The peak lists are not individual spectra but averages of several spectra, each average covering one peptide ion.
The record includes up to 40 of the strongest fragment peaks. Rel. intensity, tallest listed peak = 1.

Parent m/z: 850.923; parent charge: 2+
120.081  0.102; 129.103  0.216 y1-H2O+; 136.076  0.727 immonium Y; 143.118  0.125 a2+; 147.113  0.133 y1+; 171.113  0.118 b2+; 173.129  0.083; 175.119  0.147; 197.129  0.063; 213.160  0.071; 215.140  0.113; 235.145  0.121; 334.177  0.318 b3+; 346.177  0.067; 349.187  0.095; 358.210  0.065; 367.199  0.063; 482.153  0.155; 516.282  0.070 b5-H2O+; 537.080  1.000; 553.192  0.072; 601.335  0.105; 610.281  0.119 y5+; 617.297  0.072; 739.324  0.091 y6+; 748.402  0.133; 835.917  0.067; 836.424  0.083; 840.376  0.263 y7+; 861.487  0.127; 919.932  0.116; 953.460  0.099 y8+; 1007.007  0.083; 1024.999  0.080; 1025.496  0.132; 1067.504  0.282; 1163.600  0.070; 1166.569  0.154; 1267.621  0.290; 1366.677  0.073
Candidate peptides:
* GIYVTVN(+0.98)ITEGDQYK, probability 0.99
Mods: deamidation on N7 | Intensity explained: 36% | Cleavages seen: 7 of 14 | From protein: Outer membrane protein assembly factor BamA (bamA, P0A940) | Protein's organism: Escherichia coli

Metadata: The sample under study is from Escherichia coli. Precursor fragmentation: HCD.